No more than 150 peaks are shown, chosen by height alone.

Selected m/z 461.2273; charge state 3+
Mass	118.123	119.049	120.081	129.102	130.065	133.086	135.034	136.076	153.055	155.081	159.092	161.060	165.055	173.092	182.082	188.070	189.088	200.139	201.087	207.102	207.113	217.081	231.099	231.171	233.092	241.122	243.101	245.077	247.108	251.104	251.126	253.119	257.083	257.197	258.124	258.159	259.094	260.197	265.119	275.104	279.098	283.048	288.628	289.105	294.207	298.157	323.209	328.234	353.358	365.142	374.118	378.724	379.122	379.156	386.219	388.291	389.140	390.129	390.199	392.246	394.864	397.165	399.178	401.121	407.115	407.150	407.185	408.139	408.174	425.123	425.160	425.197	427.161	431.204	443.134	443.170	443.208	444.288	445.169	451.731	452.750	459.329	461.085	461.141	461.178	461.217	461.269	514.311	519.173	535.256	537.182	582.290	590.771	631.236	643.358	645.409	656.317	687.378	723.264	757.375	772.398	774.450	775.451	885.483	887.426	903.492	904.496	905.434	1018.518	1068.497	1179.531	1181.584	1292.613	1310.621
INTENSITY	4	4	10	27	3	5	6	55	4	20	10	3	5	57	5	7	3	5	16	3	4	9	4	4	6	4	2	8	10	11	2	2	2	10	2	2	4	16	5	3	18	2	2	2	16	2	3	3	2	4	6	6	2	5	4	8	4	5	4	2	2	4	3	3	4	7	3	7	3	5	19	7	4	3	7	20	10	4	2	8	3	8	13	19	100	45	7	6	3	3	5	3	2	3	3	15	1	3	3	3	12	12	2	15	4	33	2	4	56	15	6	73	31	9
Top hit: AEYDEEWAKKI (prob. 99%)
Modifications: none
Chemical formula: C63H92N14O21
Calculated monoisotopic mass: 1380.6561 Da
Share of listed intensity explained: 49%
Bond coverage: 9 of 10
Source protein: Kinesin-associated protein 3 (KIFAP3, Q92845)
Location: 661-671
Annotation:
y(9)	1181.584
a(2)	173.092
y(8)	1018.518
Y immonium	136.076
y(7)	903.492
y(10)-H2O	1292.613
internal YD	279.098
b(2)	201.087
y(2)	260.197
y(5)	645.409
y(7)-H2O	885.483
y(6)	774.450
internal YD-CO	251.104
W immonium	159.092
internal KK	257.197
internal DE-CO	217.081
y(10)	1310.621
y(3)	388.291
y(4)	459.329
internal DE	245.077
internal EYD	408.139
internal DEE	374.118
internal WAKK	514.311
y(6)-H2O^2	378.724
internal AK	200.139
internal EYD-H2O	390.129
internal EYDE	537.182
internal WAK	386.219
internal EE	259.094
internal EE-CO	231.099
internal EEW-H2O	427.161
y(9)-H2O^2	582.290
y(5)^2	323.209
internal AKK	328.234
internal WA	258.124
y(7) M+1	904.496
internal EEW	445.169
y(6) M+1	775.451

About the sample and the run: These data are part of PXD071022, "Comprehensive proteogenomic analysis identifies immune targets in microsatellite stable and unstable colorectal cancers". Biological source: Homo sapiens. Sample details: material: primary tumor tissue (sigmoid colon); clinical group: colon adenocarcinoma; extract: HLA class I peptides (W6/32 immunoprecipitation). These are peptides measured without any protease digest. Data acquired on Orbitrap Ascend.